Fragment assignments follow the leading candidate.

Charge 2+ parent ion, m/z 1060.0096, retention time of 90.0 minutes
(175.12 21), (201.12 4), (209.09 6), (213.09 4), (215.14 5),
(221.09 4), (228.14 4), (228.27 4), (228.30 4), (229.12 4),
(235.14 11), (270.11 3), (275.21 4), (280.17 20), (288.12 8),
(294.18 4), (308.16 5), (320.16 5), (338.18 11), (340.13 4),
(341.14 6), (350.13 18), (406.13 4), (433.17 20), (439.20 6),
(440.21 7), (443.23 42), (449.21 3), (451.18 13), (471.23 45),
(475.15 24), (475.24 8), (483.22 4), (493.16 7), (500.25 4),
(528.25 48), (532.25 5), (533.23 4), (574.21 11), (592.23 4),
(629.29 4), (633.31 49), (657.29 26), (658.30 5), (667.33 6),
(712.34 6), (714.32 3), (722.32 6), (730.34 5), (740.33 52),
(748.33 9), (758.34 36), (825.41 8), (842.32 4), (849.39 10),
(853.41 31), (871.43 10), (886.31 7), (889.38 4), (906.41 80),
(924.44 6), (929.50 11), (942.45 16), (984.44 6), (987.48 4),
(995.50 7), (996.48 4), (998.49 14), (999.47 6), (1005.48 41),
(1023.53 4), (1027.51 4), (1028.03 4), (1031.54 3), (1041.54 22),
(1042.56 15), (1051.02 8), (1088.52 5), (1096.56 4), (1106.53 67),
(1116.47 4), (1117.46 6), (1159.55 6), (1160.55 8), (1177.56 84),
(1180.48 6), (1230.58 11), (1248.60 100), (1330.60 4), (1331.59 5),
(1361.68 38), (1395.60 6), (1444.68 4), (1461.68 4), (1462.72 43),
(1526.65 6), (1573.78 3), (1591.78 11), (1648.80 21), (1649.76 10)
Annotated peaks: 175.12 y1 | 338.18 y2 | 475.24 y3 | 633.31 y5 | 748.33 y6 | 849.39 y7 | 906.41 y8 | 1005.48 y9 | 1106.53 y10 | 1177.56 y11 | 1248.60 y12 | 1361.68 y13 | 1462.72 y14 | 1591.78 y15 | 1648.80 y16 | 209.09 b2 | 308.16 b3 | 471.23 b4 | 528.25 b5 | 657.29 b6 | 758.34 b7 | 871.43 b8 | 942.45 b9 | 889.38 y8-NH3 | 987.48 y9-H2O | 1088.52 y10-H2O | 1159.55 y11-H2O | 1230.58 y12-H2O | 740.33 b7-H2O | 853.41 b8-H2O | 924.44 b9-H2O | 996.48 b10-NH3 | 280.17 a3 | 443.23 a4 | 500.25 a5 | 629.29 a6 | 730.34 a7 | 201.12 int(TV) | 215.14 int(TL) | 221.09 int(YG) | 270.11 int(GET-H2O) | 288.12 int(GET) | 320.16 int(VYG) | 350.13 int(YGE) | 449.21 int(VYGE) | 451.18 int(YGET) | 1160.55 y11-H2O isotope
Sequence: [-17.0265]-QPVYGETLAATVGTDGTHYR - confident, 99%
Precursor mass error: +1.3 ppm
Matched intensity: 75%
Backbone bonds with an ion: 17 of 19
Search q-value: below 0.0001
Residues the ladder does not order: Q1-P2, G16-T17

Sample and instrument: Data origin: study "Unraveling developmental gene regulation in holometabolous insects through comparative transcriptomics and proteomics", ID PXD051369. The specimen is from Bombyx mori. Experimental condition: material: whole animal; time: pupa, day 3 post-pupation; stage: pupa. The digesting enzyme was trypsin. Fragmentation: HCD; instrument: Orbitrap Exploris 480.